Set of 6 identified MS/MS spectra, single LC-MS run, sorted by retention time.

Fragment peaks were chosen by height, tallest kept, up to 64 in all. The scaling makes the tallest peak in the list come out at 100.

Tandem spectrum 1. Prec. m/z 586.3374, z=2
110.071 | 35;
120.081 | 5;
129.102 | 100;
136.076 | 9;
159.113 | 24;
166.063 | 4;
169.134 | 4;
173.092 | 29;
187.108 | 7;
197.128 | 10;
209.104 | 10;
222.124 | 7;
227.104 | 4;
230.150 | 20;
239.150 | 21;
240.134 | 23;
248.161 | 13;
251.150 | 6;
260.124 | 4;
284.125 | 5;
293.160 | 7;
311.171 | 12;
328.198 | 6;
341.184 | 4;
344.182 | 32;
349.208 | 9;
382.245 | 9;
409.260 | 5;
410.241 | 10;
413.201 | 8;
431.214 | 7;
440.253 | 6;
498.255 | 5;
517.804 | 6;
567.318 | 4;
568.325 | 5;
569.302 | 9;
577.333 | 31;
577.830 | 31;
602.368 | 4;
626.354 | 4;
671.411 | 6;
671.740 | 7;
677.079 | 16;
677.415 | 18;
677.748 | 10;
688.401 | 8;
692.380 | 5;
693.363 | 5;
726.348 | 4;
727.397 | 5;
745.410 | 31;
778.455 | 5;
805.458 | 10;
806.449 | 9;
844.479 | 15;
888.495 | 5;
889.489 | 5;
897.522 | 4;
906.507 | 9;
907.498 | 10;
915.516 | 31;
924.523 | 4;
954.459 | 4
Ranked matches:
1. QKAVGPEITKT - very high
Modified residues: none
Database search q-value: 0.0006
Precursor neutral mass: 1170.660 Da
Fragment matches:
110.071 | 35 [n/a];
120.081 | 5 [n/a];
129.102 | 100 [n/a];
136.076 | 9 [n/a];
159.113 | 24 [n/a];
166.063 | 4 [n/a];
169.134 | 4 [n/a];
173.092 | 29 [n/a];
187.108 | 7 [n/a];
197.128 | 10 [n/a];
209.104 | 10 [n/a];
222.124 | 7 [n/a];
227.104 | 4 [internal-PE];
230.150 | 20 [y2-H2O+];
239.150 | 21 [b2-H2O+];
240.134 | 23 [b2-NH3+];
248.161 | 13 [y2+];
251.150 | 6 [n/a];
260.124 | 4 [n/a];
284.125 | 5 [internal-GPE];
293.160 | 7 [n/a];
311.171 | 12 [b3-NH3+];
328.198 | 6 [b3+];
341.184 | 4 [n/a];
344.182 | 32 [internal-EIT];
349.208 | 9 [y3+];
382.245 | 9 [n/a];
409.260 | 5 [b4-H2O+];
410.241 | 10 [b4-NH3+];
413.201 | 8 [n/a];
431.214 | 7 [n/a];
440.253 | 6 [n/a];
498.255 | 5 [n/a];
517.804 | 6 [b10-H2O++];
567.318 | 4 [n/a];
568.325 | 5 [n/a];
569.302 | 9 [n/a];
577.333 | 31 [prec-H2O++];
577.830 | 31 [prec-NH3++];
602.368 | 4 [n/a];
626.354 | 4 [n/a];
671.411 | 6 [n/a];
671.740 | 7 [n/a];
677.079 | 16 [n/a];
677.415 | 18 [n/a];
677.748 | 10 [n/a];
688.401 | 8 [n/a];
692.380 | 5 [b7-H2O+];
693.363 | 5 [b7-NH3+];
726.348 | 4 [n/a];
727.397 | 5 [y7-H2O+];
745.410 | 31 [y7+];
778.455 | 5 [n/a];
805.458 | 10 [b8-H2O+];
806.449 | 9 [b8-NH3+];
844.479 | 15 [y8+];
888.495 | 5 [n/a];
889.489 | 5 [n/a];
897.522 | 4 [n/a];
906.507 | 9 [b9-H2O+];
907.498 | 10 [b9-NH3+];
915.516 | 31 [y9+];
924.523 | 4 [b9+];
954.459 | 4 [n/a]

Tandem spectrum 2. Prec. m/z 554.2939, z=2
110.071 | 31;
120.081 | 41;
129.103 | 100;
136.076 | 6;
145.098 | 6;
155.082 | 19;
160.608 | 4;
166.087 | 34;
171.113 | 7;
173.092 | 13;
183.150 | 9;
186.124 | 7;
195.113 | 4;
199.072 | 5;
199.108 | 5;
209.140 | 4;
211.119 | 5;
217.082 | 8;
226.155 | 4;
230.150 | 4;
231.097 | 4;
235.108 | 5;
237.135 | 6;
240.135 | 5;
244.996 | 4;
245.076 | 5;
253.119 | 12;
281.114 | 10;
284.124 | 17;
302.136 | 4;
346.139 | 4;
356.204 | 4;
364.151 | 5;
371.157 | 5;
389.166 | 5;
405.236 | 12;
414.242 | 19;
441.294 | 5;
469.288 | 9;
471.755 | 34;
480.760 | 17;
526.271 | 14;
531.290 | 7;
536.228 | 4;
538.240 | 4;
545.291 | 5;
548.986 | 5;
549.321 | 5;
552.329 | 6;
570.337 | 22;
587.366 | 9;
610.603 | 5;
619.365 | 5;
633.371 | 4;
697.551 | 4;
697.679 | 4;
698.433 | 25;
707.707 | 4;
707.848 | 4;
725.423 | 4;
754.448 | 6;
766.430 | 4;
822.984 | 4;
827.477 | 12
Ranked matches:
1. ARQITKEDF - very high
Modified residues: none
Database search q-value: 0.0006
Precursor neutral mass: 1106.573 Da
Fragment matches:
110.071 | 31 [n/a];
120.081 | 41 [Imm-F];
129.103 | 100 [n/a];
136.076 | 6 [n/a];
145.098 | 6 [n/a];
155.082 | 19 [n/a];
160.608 | 4 [n/a];
166.087 | 34 [y1+];
171.113 | 7 [n/a];
173.092 | 13 [n/a];
183.150 | 9 [n/a];
186.124 | 7 [n/a];
195.113 | 4 [n/a];
199.072 | 5 [n/a];
199.108 | 5 [n/a];
209.140 | 4 [n/a];
211.119 | 5 [b2-NH3+];
217.082 | 8 [n/a];
226.155 | 4 [n/a];
230.150 | 4 [n/a];
231.097 | 4 [n/a];
235.108 | 5 [n/a];
237.135 | 6 [n/a];
240.135 | 5 [n/a];
244.996 | 4 [n/a];
245.076 | 5 [n/a];
253.119 | 12 [n/a];
281.114 | 10 [y2+];
284.124 | 17 [n/a];
302.136 | 4 [n/a];
346.139 | 4 [n/a];
356.204 | 4 [b3+];
364.151 | 5 [n/a];
371.157 | 5 [n/a];
389.166 | 5 [n/a];
405.236 | 12 [b7-H2O++];
414.242 | 19 [b7++];
441.294 | 5 [a4+];
469.288 | 9 [b4+];
471.755 | 34 [b8++];
480.760 | 17 [n/a];
526.271 | 14 [n/a];
531.290 | 7 [n/a];
536.228 | 4 [n/a];
538.240 | 4 [n/a];
545.291 | 5 [prec-H2O++];
548.986 | 5 [n/a];
549.321 | 5 [n/a];
552.329 | 6 [b5-H2O+];
570.337 | 22 [b5+];
587.366 | 9 [n/a];
610.603 | 5 [n/a];
619.365 | 5 [n/a];
633.371 | 4 [n/a];
697.551 | 4 [n/a];
697.679 | 4 [n/a];
698.433 | 25 [b6+];
707.707 | 4 [n/a];
707.848 | 4 [n/a];
725.423 | 4 [n/a];
754.448 | 6 [n/a];
766.430 | 4 [n/a];
822.984 | 4 [n/a];
827.477 | 12 [b7+]

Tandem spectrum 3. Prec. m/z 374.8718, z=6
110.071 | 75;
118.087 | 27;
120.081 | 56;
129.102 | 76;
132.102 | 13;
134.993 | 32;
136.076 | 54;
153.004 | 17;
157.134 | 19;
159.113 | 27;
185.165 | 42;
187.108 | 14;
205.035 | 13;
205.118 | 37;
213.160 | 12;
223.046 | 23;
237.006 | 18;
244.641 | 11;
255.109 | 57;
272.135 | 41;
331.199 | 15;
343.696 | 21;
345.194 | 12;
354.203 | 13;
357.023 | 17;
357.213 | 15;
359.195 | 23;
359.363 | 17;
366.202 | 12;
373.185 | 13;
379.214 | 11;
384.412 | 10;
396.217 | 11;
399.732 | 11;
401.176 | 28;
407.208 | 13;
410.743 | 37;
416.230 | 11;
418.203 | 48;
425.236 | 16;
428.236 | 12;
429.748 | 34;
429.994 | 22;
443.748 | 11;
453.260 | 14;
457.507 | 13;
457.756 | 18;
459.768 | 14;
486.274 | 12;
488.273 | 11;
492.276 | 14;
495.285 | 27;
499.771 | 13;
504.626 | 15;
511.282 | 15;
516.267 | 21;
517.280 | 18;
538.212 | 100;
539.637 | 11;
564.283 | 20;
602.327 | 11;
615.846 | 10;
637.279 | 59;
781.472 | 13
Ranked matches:
1. DREQGGKDKLQAHGIRLHSV - high
Modified residues: none
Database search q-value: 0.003
Precursor neutral mass: 2243.187 Da
Fragment matches:
110.071 | 75 [Imm-H];
118.087 | 27 [y1+];
120.081 | 56 [n/a];
129.102 | 76 [n/a];
132.102 | 13 [n/a];
134.993 | 32 [n/a];
136.076 | 54 [n/a];
153.004 | 17 [n/a];
157.134 | 19 [n/a];
159.113 | 27 [n/a];
185.165 | 42 [n/a];
187.108 | 14 [y2-H2O+];
205.035 | 13 [n/a];
205.118 | 37 [y2+];
213.160 | 12 [n/a];
223.046 | 23 [n/a];
237.006 | 18 [n/a];
244.641 | 11 [n/a];
255.109 | 57 [b2-NH3+];
272.135 | 41 [b2+];
331.199 | 15 [n/a];
343.696 | 21 [n/a];
345.194 | 12 [n/a];
354.203 | 13 [n/a];
357.023 | 17 [n/a];
357.213 | 15 [internal-DKL];
359.195 | 23 [n/a];
359.363 | 17 [n/a];
366.202 | 12 [n/a];
373.185 | 13 [a3+];
379.214 | 11 [n/a];
384.412 | 10 [n/a];
396.217 | 11 [n/a];
399.732 | 11 [n/a];
401.176 | 28 [b3+];
407.208 | 13 [n/a];
410.743 | 37 [n/a];
416.230 | 11 [n/a];
418.203 | 48 [n/a];
425.236 | 16 [n/a];
428.236 | 12 [n/a];
429.748 | 34 [n/a];
429.994 | 22 [n/a];
443.748 | 11 [n/a];
453.260 | 14 [n/a];
457.507 | 13 [n/a];
457.756 | 18 [n/a];
459.768 | 14 [y8++];
486.274 | 12 [y9-H2O++];
488.273 | 11 [n/a];
492.276 | 14 [n/a];
495.285 | 27 [y9++];
499.771 | 13 [n/a];
504.626 | 15 [n/a];
511.282 | 15 [n/a];
516.267 | 21 [n/a];
517.280 | 18 [n/a];
538.212 | 100 [n/a];
539.637 | 11 [n/a];
564.283 | 20 [n/a];
602.327 | 11 [n/a];
615.846 | 10 [y11++];
637.279 | 59 [n/a];
781.472 | 13 [y7+]

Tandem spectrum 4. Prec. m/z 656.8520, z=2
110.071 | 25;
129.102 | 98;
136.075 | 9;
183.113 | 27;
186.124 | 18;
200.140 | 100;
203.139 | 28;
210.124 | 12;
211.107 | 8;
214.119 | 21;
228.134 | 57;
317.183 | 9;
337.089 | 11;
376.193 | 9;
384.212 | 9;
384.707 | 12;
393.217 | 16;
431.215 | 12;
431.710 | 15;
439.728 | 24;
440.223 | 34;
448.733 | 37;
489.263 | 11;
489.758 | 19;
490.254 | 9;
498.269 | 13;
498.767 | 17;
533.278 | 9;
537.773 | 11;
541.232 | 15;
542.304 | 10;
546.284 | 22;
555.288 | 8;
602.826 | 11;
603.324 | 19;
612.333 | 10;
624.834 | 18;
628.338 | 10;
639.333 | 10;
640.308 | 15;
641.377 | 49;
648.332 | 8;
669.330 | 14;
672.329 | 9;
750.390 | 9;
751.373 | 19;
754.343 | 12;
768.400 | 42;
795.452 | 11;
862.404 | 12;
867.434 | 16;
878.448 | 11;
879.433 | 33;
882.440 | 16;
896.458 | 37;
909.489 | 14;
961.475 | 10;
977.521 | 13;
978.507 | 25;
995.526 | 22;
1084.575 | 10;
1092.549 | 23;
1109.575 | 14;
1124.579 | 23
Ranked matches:
1. SRVLANPGNSQVA - very high
Modified residues: none
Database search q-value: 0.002
Precursor neutral mass: 1311.689 Da
Fragment matches:
110.071 | 25 [n/a];
129.102 | 98 [n/a];
136.075 | 9 [n/a];
183.113 | 27 [n/a];
186.124 | 18 [n/a];
200.140 | 100 [n/a];
203.139 | 28 [n/a];
210.124 | 12 [n/a];
211.107 | 8 [n/a];
214.119 | 21 [n/a];
228.134 | 57 [n/a];
317.183 | 9 [y3+];
337.089 | 11 [n/a];
376.193 | 9 [n/a];
384.212 | 9 [n/a];
384.707 | 12 [n/a];
393.217 | 16 [n/a];
431.215 | 12 [n/a];
431.710 | 15 [n/a];
439.728 | 24 [n/a];
440.223 | 34 [n/a];
448.733 | 37 [n/a];
489.263 | 11 [n/a];
489.758 | 19 [b10-H2O++];
490.254 | 9 [b10-NH3++];
498.269 | 13 [n/a];
498.767 | 17 [b10++];
533.278 | 9 [n/a];
537.773 | 11 [n/a];
541.232 | 15 [n/a];
542.304 | 10 [n/a];
546.284 | 22 [n/a];
555.288 | 8 [n/a];
602.826 | 11 [n/a];
603.324 | 19 [b12-H2O++];
612.333 | 10 [b12++];
624.834 | 18 [n/a];
628.338 | 10 [n/a];
639.333 | 10 [n/a];
640.308 | 15 [n/a];
641.377 | 49 [b6+];
648.332 | 8 [prec-NH3++];
669.330 | 14 [n/a];
672.329 | 9 [y7+];
750.390 | 9 [n/a];
751.373 | 19 [n/a];
754.343 | 12 [n/a];
768.400 | 42 [n/a];
795.452 | 11 [b8+];
862.404 | 12 [n/a];
867.434 | 16 [n/a];
878.448 | 11 [n/a];
879.433 | 33 [n/a];
882.440 | 16 [n/a];
896.458 | 37 [n/a];
909.489 | 14 [b9+];
961.475 | 10 [n/a];
977.521 | 13 [n/a];
978.507 | 25 [b10-H2O+];
995.526 | 22 [n/a];
1084.575 | 10 [n/a];
1092.549 | 23 [n/a];
1109.575 | 14 [n/a];
1124.579 | 23 [b11+]

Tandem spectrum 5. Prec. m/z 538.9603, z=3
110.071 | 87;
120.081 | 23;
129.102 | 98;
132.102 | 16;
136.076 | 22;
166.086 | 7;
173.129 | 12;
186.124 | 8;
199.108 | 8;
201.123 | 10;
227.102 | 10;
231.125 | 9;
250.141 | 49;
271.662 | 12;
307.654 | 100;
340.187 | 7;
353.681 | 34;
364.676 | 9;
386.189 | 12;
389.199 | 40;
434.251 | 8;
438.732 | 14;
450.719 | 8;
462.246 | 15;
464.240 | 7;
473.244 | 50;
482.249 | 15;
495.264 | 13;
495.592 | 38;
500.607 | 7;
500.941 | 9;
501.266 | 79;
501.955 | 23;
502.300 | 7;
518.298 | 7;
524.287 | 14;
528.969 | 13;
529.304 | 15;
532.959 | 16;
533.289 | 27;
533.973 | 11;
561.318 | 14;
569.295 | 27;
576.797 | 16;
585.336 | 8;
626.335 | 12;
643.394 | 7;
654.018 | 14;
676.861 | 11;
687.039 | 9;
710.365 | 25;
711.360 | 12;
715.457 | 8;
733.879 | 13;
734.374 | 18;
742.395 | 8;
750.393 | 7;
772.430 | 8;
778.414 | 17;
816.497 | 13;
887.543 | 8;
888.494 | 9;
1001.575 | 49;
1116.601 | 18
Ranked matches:
1. RRADDNATIRVTNL - high
Modified residues: none
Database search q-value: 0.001
Precursor neutral mass: 1613.859 Da
Fragment matches:
110.071 | 87 [n/a];
120.081 | 23 [n/a];
129.102 | 98 [n/a];
132.102 | 16 [y1+];
136.076 | 22 [n/a];
166.086 | 7 [n/a];
173.129 | 12 [n/a];
186.124 | 8 [n/a];
199.108 | 8 [n/a];
201.123 | 10 [n/a];
227.102 | 10 [n/a];
231.125 | 9 [n/a];
250.141 | 49 [b4++];
271.662 | 12 [n/a];
307.654 | 100 [b5++];
340.187 | 7 [n/a];
353.681 | 34 [n/a];
364.676 | 9 [b6++];
386.189 | 12 [n/a];
389.199 | 40 [n/a];
434.251 | 8 [n/a];
438.732 | 14 [n/a];
450.719 | 8 [b8++];
462.246 | 15 [n/a];
464.240 | 7 [n/a];
473.244 | 50 [n/a];
482.249 | 15 [b4-NH3+];
495.264 | 13 [n/a];
495.592 | 38 [n/a];
500.607 | 7 [n/a];
500.941 | 9 [n/a];
501.266 | 79 [n/a];
501.955 | 23 [n/a];
502.300 | 7 [n/a];
518.298 | 7 [n/a];
524.287 | 14 [n/a];
528.969 | 13 [n/a];
529.304 | 15 [n/a];
532.959 | 16 [prec-H2O+++];
533.289 | 27 [prec-NH3+++];
533.973 | 11 [n/a];
561.318 | 14 [n/a];
569.295 | 27 [n/a];
576.797 | 16 [b10-NH3++];
585.336 | 8 [y5-NH3+];
626.335 | 12 [b11-NH3++];
643.394 | 7 [n/a];
654.018 | 14 [n/a];
676.861 | 11 [b12-NH3++];
687.039 | 9 [n/a];
710.365 | 25 [n/a];
711.360 | 12 [n/a];
715.457 | 8 [n/a];
733.879 | 13 [b13-NH3++];
734.374 | 18 [b13-NH3++ isotope];
742.395 | 8 [b13++];
750.393 | 7 [n/a];
772.430 | 8 [n/a];
778.414 | 17 [n/a];
816.497 | 13 [y7+];
887.543 | 8 [n/a];
888.494 | 9 [n/a];
1001.575 | 49 [y9+];
1116.601 | 18 [y10+]

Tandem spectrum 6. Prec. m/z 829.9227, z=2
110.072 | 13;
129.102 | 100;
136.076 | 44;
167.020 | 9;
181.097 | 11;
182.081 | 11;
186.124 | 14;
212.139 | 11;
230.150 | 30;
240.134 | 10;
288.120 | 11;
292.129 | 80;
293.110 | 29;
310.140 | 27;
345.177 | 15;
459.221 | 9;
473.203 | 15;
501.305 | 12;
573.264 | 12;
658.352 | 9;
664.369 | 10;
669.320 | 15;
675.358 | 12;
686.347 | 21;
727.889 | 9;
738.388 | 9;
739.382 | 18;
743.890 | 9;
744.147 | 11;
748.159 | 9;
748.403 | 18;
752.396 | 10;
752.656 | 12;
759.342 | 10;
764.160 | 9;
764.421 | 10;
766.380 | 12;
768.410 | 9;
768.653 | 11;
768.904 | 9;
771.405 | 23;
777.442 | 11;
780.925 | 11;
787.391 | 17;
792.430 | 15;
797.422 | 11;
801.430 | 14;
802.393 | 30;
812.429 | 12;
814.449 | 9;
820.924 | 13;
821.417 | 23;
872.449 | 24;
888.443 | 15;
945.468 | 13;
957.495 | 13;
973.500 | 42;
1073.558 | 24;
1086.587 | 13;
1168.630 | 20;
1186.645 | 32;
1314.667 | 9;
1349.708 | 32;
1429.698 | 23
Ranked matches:
1. TKDNNLTTGKIYQY - very high
Modified residues: none
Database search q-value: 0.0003
Precursor neutral mass: 1657.831 Da
Fragment matches:
110.072 | 13 [n/a];
129.102 | 100 [n/a];
136.076 | 44 [Imm-Y];
167.020 | 9 [n/a];
181.097 | 11 [n/a];
182.081 | 11 [y1+];
186.124 | 14 [internal-GK];
212.139 | 11 [b2-H2O+];
230.150 | 30 [b2+];
240.134 | 10 [n/a];
288.120 | 11 [n/a];
292.129 | 80 [y2-H2O+];
293.110 | 29 [y2-NH3+];
310.140 | 27 [y2+];
345.177 | 15 [b3+];
459.221 | 9 [b4+];
473.203 | 15 [y3+];
501.305 | 12 [n/a];
573.264 | 12 [b5+];
658.352 | 9 [a6+];
664.369 | 10 [n/a];
669.320 | 15 [b6-NH3+];
675.358 | 12 [b12++];
686.347 | 21 [b6+];
727.889 | 9 [n/a];
738.388 | 9 [n/a];
739.382 | 18 [b13++];
743.890 | 9 [n/a];
744.147 | 11 [n/a];
748.159 | 9 [n/a];
748.403 | 18 [n/a];
752.396 | 10 [n/a];
752.656 | 12 [n/a];
759.342 | 10 [n/a];
764.160 | 9 [n/a];
764.421 | 10 [n/a];
766.380 | 12 [n/a];
768.410 | 9 [n/a];
768.653 | 11 [n/a];
768.904 | 9 [n/a];
771.405 | 23 [y6+];
777.442 | 11 [n/a];
780.925 | 11 [n/a];
787.391 | 17 [b7+];
792.430 | 15 [n/a];
797.422 | 11 [n/a];
801.430 | 14 [n/a];
802.393 | 30 [n/a];
812.429 | 12 [n/a];
814.449 | 9 [n/a];
820.924 | 13 [prec-H2O++];
821.417 | 23 [prec-NH3++];
872.449 | 24 [y7+];
888.443 | 15 [b8+];
945.468 | 13 [b9+];
957.495 | 13 [n/a];
973.500 | 42 [y8+];
1073.558 | 24 [b10+];
1086.587 | 13 [y9+];
1168.630 | 20 [b11-H2O+];
1186.645 | 32 [b11+];
1314.667 | 9 [y11+];
1349.708 | 32 [b12+];
1429.698 | 23 [y12+]

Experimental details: Species in the dataset: Escherichia coli and Homo sapiens. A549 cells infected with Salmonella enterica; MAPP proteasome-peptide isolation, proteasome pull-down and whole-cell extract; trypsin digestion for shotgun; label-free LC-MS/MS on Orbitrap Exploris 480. Sample details: strain: A549; material: cells. No protease was used to prepare these peptides. Fragmentation: HCD; instrument: Orbitrap Exploris 480.